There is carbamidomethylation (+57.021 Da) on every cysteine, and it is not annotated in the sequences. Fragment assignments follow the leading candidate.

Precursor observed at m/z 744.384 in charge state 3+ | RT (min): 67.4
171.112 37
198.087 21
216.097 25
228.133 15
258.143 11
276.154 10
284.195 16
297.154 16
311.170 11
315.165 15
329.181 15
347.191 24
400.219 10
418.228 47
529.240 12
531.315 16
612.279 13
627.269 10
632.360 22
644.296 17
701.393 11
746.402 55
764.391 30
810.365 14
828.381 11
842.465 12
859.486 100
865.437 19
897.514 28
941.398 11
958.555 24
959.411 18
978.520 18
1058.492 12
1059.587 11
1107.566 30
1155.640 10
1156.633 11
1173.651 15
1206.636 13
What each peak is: 859.486 (y8+) | 746.402 (y7+) | 418.228 (y4+) | 171.112 (b2+) | 216.097 (int. SQ) | 347.191 (y3+) | 958.555 (y9+) | 632.360 (y6+) | 198.087 (int. SQ-H2O) | 644.296 (b7+) | 531.315 (y5+) | 297.154 (b4-H2O+) | 1173.651 (y11+) | 329.181 (y3-H2O+) | 315.165 (b4+) | 228.133 (b3+) | 810.365 (b9-H2O+) | 1058.492 (b11+) | 529.240 (int. PSMVN) | 842.465 (y8-NH3+) | 258.143 (y2-H2O+) | 828.381 (b9+) | 276.154 (y2+) | 1155.640 (y11-H2O+) | 400.219 (y4-H2O+) | 627.269 (b7-NH3+)
Sequence: AVGSSQNPSMVNTVLNTIAAEK
Reliability: confident
Next best: n/a
Modified residues: none | Bond coverage: 14 of 21 | From protein: GLNA, glutamine synthase (GLNA, B7G6Q6) | Residues: 485-506 | Species: Phaeodactylum tricornutum | Measured neutral mass: 2230.130 Da

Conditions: The sample material stems from Phaeodactylum tricornutum. The sample: material: cells. Protease: trypsin. For these measurements the instrument was Q Exactive Plus.